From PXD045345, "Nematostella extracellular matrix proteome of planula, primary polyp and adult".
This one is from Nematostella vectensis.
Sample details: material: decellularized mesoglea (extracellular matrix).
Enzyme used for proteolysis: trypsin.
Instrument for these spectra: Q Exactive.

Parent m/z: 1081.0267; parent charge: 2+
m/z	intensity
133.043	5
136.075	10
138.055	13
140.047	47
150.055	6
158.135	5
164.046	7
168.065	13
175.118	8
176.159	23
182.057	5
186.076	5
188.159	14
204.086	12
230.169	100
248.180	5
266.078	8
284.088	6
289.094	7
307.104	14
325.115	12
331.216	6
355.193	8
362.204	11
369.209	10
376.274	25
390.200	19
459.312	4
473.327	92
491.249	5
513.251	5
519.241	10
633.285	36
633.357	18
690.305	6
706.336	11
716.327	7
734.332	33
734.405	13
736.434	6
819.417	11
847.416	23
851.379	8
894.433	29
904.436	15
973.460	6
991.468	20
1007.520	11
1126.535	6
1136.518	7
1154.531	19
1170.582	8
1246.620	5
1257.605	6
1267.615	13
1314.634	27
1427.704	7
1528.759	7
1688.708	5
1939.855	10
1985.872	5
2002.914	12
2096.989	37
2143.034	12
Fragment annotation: 376.274 y1 +K[TMT6plex]; 473.327 y2 +P; 633.357 y3 +C[Carbamidomethyl]; 734.405 y4 +T; 894.433 y5 +C[Carbamidomethyl]; 1007.520 y6 +I; 1170.582 y7 +Y; 1257.605 y8 +S; 1314.634 y9 +G; 1528.759 y11 +TI; 390.200 b1 +[TMT6plex]-C[Carbamidomethyl]; 519.241 b2 +Q[Deamidated]; 633.285 b3 +N; 734.332 b4 +T; 847.416 b5 +I; 904.436 b6 +G; 991.468 b7 +S; 1154.531 b8 +Y; 1267.615 b9 +I; 1688.708 b12 +C[Carbamidomethyl]TC[Carbamidomethyl]; 716.327 b4-18; 973.460 b7-18; 1136.518 b8-18; 362.204 a1; 491.249 a2; 706.336 a4; 819.417 a5; 1126.535 a8; 133.043 imm C(cam); 136.075 imm Y; 230.169 intact tag
Likeliest peptide: [TMT6plex]-C[Carbamidomethyl]Q[Deamidated]NTIGSYIC[Carbamidomethyl]TC[Carbamidomethyl]PK[TMT6plex] [0.90]; alternatively [TMT6plex]-C[Carbamidomethyl]QN[Deamidated]TIGSYIC[Carbamidomethyl]TC[Carbamidomethyl]PK[TMT6plex] [0.10]
Same sequence; the site is what is uncertain.
PTMs: a TMT 6/10/11-plex tag on the N-terminus, carbamidomethylation on C1, deamidation on Q2, carbamidomethylation on C10, carbamidomethylation on C12 and a TMT 6/10/11-plex tag on K14 | Molecular formula: C85[13C]8H151N21[15N]2O29S3 | Theoretical neutral mass: 2160.0419 Da | Explained intensity: 63% | Bonds covered: 13 of 13 | Measured neutral mass: 2160.039 Da | Residues the ladder does not order: none